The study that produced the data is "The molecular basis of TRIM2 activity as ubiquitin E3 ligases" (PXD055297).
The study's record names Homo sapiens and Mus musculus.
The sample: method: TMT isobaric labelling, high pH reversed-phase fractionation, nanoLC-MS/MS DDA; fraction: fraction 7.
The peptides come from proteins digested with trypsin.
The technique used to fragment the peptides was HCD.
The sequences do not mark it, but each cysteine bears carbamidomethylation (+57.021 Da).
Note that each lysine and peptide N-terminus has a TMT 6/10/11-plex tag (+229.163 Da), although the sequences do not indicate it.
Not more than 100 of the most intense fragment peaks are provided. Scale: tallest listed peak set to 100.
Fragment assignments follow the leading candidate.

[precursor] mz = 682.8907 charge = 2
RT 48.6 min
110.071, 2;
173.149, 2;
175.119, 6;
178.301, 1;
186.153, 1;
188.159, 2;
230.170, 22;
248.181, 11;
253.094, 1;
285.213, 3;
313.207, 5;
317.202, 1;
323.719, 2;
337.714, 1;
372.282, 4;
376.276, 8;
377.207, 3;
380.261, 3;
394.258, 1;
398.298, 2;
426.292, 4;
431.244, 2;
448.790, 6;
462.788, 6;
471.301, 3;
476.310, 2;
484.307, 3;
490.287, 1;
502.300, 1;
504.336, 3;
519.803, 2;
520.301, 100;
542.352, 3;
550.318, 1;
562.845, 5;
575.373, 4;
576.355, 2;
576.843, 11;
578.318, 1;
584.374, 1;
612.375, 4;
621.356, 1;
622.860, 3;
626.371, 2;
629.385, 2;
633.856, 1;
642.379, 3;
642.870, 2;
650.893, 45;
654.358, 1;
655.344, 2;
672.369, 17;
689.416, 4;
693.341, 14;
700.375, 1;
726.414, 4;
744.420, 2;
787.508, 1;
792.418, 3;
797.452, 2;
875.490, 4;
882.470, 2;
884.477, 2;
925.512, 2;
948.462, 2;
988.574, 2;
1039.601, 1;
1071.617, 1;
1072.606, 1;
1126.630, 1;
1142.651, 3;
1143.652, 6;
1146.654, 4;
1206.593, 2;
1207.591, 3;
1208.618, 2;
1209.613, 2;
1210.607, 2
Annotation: 376.276 [y1+], 504.336 [y2+], 575.373 [y3+], 689.416 [y4+], 875.490 [y5+], 988.574 [y6+], 377.207 [b1+], 490.287 [b2+], 426.292 [b2-CH4SO+], 612.375 [b3-CH4SO+], 726.414 [b4-CH4SO+], 797.452 [b5-CH4SO+], 925.512 [b6-CH4SO+], 650.893 [p-CH4SO++], 230.170 [cleaved tag]
Match: M[Oxidation]IWNAQK [0.90]
Modifications: oxidation on M1
Elemental formula: C56[13C]8H103N13[15N]2O15S
Calculated monoisotopic mass: 1363.7688 Da
Precursor mass error: -1.4 ppm
Cleavages seen: 6 of 6
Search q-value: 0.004
Order taken from the database: none